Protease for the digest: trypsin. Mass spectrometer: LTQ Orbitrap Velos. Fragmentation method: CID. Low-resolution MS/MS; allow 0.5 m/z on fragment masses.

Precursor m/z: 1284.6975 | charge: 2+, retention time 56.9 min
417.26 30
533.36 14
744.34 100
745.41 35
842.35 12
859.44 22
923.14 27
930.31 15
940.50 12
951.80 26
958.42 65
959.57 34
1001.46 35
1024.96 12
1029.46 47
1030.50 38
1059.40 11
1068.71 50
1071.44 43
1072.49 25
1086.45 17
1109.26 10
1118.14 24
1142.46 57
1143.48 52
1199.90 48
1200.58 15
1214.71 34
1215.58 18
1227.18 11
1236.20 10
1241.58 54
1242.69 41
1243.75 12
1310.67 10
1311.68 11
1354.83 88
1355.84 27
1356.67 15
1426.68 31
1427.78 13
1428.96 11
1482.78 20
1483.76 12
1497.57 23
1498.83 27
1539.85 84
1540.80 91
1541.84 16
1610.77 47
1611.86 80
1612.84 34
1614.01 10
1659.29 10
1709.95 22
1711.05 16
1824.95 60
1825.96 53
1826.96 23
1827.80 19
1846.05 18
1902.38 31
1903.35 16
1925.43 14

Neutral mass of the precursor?
(m/z − 1.00728) × 2 = 2567.380 Da.

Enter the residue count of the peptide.
The peptide has 24 residues.

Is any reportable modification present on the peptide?
The answer is no.

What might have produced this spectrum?
VAYVSFGPHAGKLVAIVDVIDQNR
Match probability: 0.99

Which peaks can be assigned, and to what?
744.34: y6+
1540.80: y14+ 13C
1354.83: y12+
1539.85: y14+
958.42: y8+ or b9+
1824.95: b18+
1142.46: y10+
1241.58: y11+
1825.96: b18+ 13C
1143.48: y10+ 13C
1068.71: y20++
1199.90: y22++
1029.46: b10+
1610.77: y15+
1071.44: y9+
1242.69: y11+ 13C
1030.50: b10+ 13C
745.41: y6+ 13C
1001.46: a10+
1214.71: b12+
1426.68: b14+
417.26: y3+
1355.84: y12+ 13C
923.14: y17++
951.80: y18++
1072.49: y9+ 13C
1118.14: y21++
1497.57: b15+
859.44: y7+
1709.95: b17+
1482.78: y13+
1215.58: b12+ 13C
1086.45: b11+
1711.05: b17+ 13C
930.31: a9+
1427.78: b14+ 13C
1483.76: y13+ 13C
842.35: y7-NH3+
940.50: b9-H2O+ or y8-H2O+
1024.96: y19++
1310.67: b13-NH3+
1109.26: y21-H2O++

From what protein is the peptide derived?
Large ribosomal subunit protein eL14 (RPL14, P50914), residues 12 to 35.

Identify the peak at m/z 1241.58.
The ion y11+ accounts for m/z 1241.58: the last 11 residues (VAIVDVIDQNR), charge 1+.

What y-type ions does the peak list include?
y3, y6, y7, y9, y10, y11, y12, y13, y14, y15, y17, y18, y19, y20, y21 and y22.